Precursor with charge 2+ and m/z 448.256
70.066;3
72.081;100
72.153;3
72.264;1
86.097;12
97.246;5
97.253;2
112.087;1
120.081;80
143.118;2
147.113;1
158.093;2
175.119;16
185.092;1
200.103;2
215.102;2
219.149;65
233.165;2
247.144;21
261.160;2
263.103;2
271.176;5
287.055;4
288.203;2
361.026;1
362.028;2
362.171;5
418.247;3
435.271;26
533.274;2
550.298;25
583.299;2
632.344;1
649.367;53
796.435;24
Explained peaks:
ion	m/z
y1	175.119
y2	288.203
y3	435.271
y4	550.298
y5	649.367
y6	796.435
b2	247.144
y1-NH3	158.093
y2-NH3	271.176
y3-NH3	418.247
y4-NH3	533.274
y5-NH3	632.344
a2	219.149
internal-VD	215.102
internal-FL-CO	233.165
internal-FL	261.160
internal-DF	263.103
internal-FVD	362.171
Imm-V	72.081
Imm-L/I	86.097
Imm-R-NH3	112.087
Imm-F	120.081
Best hit: VFVDFLR
How sure: 0.99
Formula: C44H66N10O10
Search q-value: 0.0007

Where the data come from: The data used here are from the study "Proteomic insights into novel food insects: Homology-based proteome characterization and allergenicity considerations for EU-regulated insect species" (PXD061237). Sample details: material: dried whole insect powder. Enzyme used for proteolysis: trypsin. The instrument used was Q Exactive HF.